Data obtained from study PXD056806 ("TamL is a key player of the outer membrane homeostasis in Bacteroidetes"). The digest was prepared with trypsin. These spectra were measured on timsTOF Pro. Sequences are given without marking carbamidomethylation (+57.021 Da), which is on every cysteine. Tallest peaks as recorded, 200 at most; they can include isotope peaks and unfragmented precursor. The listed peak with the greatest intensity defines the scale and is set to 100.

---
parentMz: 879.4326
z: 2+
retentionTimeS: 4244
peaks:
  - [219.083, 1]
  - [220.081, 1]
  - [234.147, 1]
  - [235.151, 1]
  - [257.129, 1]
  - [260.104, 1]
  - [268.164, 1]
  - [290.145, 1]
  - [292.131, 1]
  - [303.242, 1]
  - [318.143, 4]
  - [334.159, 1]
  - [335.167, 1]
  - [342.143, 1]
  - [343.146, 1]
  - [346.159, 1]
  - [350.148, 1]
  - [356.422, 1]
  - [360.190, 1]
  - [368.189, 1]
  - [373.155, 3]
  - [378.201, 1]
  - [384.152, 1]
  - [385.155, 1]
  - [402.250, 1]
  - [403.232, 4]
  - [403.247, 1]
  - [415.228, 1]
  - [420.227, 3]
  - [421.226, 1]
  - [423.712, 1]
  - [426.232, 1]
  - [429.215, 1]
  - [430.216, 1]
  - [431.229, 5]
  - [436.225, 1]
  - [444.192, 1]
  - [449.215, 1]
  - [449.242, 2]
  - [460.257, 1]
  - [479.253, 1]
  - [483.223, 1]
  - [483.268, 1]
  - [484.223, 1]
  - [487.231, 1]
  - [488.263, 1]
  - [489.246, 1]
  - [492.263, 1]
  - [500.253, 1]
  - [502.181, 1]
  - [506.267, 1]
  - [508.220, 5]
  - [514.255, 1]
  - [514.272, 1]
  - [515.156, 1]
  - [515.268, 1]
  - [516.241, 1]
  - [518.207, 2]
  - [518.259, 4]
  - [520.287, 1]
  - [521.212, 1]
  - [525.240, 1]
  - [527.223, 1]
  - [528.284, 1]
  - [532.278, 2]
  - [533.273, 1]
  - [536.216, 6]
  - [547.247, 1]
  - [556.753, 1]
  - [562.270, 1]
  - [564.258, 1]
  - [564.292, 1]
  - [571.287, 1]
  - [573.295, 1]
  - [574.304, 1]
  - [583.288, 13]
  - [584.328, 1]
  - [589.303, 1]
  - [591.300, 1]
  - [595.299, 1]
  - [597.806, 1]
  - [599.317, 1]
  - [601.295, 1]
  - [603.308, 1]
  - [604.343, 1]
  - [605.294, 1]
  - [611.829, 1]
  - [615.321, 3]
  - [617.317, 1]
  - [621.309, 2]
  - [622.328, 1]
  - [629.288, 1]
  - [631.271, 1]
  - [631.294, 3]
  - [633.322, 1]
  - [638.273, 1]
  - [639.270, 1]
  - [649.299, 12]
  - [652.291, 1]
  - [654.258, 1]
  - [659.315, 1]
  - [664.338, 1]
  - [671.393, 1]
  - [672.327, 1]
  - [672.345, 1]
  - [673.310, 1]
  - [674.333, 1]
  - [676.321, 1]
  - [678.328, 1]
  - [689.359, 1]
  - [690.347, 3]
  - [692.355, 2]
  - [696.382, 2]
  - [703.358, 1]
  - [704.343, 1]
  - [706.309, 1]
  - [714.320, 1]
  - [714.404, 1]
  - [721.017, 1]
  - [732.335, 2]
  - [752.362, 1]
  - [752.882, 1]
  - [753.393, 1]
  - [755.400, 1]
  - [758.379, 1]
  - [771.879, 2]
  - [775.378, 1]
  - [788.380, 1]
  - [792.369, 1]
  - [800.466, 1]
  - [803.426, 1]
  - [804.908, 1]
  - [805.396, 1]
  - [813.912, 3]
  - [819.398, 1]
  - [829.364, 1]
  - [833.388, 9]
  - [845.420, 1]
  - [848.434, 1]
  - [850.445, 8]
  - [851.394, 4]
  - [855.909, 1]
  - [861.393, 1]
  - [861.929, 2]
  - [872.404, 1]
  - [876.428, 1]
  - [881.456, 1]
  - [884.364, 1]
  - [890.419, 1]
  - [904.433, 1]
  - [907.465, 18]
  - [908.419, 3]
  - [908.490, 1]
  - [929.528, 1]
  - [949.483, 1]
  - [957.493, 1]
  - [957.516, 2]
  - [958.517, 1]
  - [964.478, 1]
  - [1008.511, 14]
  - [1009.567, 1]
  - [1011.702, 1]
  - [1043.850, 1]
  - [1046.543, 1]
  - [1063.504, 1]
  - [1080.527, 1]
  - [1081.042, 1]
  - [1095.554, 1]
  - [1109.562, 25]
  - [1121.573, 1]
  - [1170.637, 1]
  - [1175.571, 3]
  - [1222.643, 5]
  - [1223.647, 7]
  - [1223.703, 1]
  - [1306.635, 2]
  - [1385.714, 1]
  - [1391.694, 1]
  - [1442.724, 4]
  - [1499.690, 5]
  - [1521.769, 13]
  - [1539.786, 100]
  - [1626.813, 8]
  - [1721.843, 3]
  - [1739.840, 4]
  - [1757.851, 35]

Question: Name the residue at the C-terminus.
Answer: K, that is, lysine.

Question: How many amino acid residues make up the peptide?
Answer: 16 residues long.

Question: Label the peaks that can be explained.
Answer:
234.147: y2 +SK
420.227: y3 +W
583.288: y4 +Y
753.393: y6 +GI
850.445: y7 +P
907.465: y8 +G
1008.511: y9 +T
1109.562: y10 +T
1222.643: y11 +L
611.829: y11++
1385.714: y12 +Y
1442.724: y13 +G
1539.786: y14 +P
1626.813: y15 +S
813.912: y15++
219.083: b2 +MS
373.155: b4 +PG
536.216: b5 +Y
649.299: b6 +L
851.394: b8 +TT
908.419: b9 +G
1175.571: b12 +PGI
603.308: y11-NH3++
1521.769: y14-H2O
804.908: y15-H2O++
805.396: y15-NH3++
518.207: b5-H2O
631.294: b6-H2O
732.335: b7-H2O
833.388: b8-H2O
890.419: b9-H2O
508.220: a5
621.309: a6
1757.851: precursor
268.164: int PGI
318.143: int PGY
350.148: int YW
360.190: int YLT-H2O
378.201: int YLT
431.229: int PGYL
479.253: int YLTT
532.278: int PGYLT
633.322: int PGYLTT
704.343: int PGIYWS
421.226: y3 iso1
1223.647: y11 iso1

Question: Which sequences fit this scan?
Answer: MSPGYLTTGPGIYWSK
Certainty: 99%

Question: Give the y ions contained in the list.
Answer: y2, y3, y4, y6, y7, y8, y9, y10, y11, y12, y13, y14 and y15.